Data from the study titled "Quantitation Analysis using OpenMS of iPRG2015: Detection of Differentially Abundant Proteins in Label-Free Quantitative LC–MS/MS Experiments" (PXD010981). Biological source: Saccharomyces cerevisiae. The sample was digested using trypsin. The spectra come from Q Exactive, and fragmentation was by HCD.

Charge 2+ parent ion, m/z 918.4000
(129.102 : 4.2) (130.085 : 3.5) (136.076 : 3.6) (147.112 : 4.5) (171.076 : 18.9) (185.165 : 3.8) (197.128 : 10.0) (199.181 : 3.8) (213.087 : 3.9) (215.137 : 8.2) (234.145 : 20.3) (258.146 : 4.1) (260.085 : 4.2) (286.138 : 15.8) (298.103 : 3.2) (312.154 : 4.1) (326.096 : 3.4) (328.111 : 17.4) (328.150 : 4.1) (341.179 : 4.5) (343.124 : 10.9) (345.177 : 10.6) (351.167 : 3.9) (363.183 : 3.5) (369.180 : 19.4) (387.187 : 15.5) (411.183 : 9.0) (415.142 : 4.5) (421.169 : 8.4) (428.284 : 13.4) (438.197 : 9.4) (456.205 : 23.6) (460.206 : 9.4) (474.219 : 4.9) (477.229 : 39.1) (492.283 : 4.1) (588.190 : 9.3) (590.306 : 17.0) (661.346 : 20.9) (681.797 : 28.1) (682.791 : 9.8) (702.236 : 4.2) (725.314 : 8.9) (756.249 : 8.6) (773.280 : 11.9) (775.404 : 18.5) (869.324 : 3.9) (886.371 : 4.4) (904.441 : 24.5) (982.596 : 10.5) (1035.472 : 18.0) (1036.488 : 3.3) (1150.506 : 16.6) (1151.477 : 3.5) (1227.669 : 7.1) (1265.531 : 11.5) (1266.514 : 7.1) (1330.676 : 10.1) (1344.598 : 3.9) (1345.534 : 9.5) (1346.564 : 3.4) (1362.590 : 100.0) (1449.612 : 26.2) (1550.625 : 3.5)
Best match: GDLTSPDDMENAINESK
Estimated confidence: secure
Theoretical neutral mass: 1834.7891 Da; Error: -2.0 ppm; Share of listed intensity explained: 72%; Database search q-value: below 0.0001; Source protein: Sterol-4-alpha-carboxylate 3-dehydrogenase ERG26, decarboxylating (ERG26, P53199); Residues: 61-77; Precursor neutral mass: 1834.785 Da; Residues the ladder does not order: G1-L3
Ions assigned: y1 +K = 147.112 | y2 +S = 234.145 | y3 +E = 363.183 | y4 +N = 477.229 | y5 +I = 590.306 | y6 +A = 661.346 | y7 +N = 775.404 | y8 +E = 904.441 | y9 +M = 1035.472 | y10 +D = 1150.506 | y11 +D = 1265.531 | y12 +P = 1362.590 | y12^2+ = 681.797 | y13 +S = 1449.612 | y13^2+ = 725.314 | b3 +GDL = 286.138 | b4 +T = 387.187 | b5 +S = 474.219 | y1-H2O = 129.102 | y1-NH3 = 130.085 | y3-H2O = 345.177 | y4-NH3 = 460.206 | y12-H2O = 1344.598 | y12-NH3 = 1345.534 | b4-H2O = 369.180 | b5-H2O = 456.205 | a3 = 258.146 | int. LT-H2O = 197.128 | int. PD = 213.087 | int. LT = 215.137 | int. PDD = 328.111 | int. SPDD = 415.142 | int. PDDMEN = 702.236